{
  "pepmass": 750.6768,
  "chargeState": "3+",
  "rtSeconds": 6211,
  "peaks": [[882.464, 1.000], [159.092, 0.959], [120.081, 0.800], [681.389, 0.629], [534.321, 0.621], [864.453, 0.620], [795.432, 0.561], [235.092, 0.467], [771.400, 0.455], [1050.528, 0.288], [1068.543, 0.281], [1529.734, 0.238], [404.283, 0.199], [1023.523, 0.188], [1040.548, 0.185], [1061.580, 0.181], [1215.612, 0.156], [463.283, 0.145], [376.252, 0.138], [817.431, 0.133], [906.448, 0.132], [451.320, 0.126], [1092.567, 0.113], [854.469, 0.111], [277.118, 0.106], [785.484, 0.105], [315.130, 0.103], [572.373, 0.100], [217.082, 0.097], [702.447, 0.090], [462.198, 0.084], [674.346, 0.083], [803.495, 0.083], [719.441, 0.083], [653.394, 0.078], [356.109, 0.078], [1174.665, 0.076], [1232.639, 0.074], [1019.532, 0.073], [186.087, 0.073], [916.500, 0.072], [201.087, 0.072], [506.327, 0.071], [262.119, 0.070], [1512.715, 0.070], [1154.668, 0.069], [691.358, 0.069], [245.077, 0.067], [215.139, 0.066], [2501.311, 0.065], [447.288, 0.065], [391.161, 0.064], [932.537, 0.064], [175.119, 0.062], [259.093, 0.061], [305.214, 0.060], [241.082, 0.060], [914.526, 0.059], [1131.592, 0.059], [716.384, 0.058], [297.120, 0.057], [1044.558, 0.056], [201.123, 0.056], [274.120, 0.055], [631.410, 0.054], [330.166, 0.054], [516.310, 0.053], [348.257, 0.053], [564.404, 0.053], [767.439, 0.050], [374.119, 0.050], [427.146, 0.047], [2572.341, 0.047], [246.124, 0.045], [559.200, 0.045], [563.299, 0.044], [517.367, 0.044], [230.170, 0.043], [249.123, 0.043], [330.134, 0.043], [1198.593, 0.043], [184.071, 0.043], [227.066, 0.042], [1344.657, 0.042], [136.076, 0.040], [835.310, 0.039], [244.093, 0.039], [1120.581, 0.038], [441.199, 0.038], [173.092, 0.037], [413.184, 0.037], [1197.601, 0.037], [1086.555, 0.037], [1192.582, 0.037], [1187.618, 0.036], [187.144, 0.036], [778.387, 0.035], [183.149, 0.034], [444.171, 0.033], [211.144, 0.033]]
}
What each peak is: 120.081 -> immonium F; 159.092 -> immonium W; 173.092 -> int AE-28; 186.087 -> int NA; 187.144 -> int LT-28; 201.087 -> int AE; 215.139 -> int LT; 217.082 -> y2-18; 227.066 -> int ED-18; 235.092 -> y2; 241.082 -> int EE-18; 244.093 -> int EN; 245.077 -> int ED; 246.124 -> int SW-28; 249.123 -> int FE-28; 259.093 -> int EE; 262.119 -> int FN; 274.120 -> int SW; 277.118 -> int FE; 297.120 -> int ENA-18; 305.214 -> tag ion; 315.130 -> int ENA; 330.166 -> y3-18; 348.257 -> a1; 356.109 -> int EED-18; 374.119 -> int EED; 376.252 -> b1; 391.161 -> int FEN; 444.171 -> int ENAE; 462.198 -> int FENA; 463.283 -> b2; 506.327 -> a3; 516.310 -> b3-18; 534.321 -> b3; 653.394 -> a4; 681.389 -> b4; 767.439 -> a5; 795.432 -> b5; 854.469 -> a6; 864.453 -> b6-18; 882.464 -> b6; 1040.548 -> a7; 1050.528 -> b7-18; 1068.543 -> b7; 1187.618 -> a8; 1197.601 -> b8-18; 1198.593 -> b8-17; 1215.612 -> b8; 1344.657 -> b9; 1512.715 -> b11-17; 1529.734 -> b11
Proposed peptide: [+304.2071]-ASAFNSWFENAEEDLTD - confident
PTMs: a TMTpro tag on the N-terminus
Molecular formula: C93[13C]7H141N21[15N]2O36
Calculated monoisotopic mass: 2249.0085 Da
Precursor error: +0.0 ppm
Cleavages seen: 11 of 16
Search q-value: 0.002
Neutral mass: 2249.009 Da
Specificity: one end was not made by the enzyme
Order not fixed by the main ion series: N10-A11, E12-L15, T16-D17

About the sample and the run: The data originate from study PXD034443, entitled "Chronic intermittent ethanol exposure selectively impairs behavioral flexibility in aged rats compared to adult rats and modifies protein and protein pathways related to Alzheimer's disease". Organism of origin: Rattus norvegicus. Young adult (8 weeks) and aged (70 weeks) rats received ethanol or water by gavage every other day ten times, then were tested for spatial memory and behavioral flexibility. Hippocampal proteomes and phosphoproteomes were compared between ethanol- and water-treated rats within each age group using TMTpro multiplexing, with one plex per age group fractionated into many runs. Recorded for this sample: material: hippocampus; time: young adult (8 weeks old at start); tmt mix: ethanol gavage and water gavage rats; fraction: 20. The proteins were cleaved with trypsin. The peptides were measured on Q Exactive HF.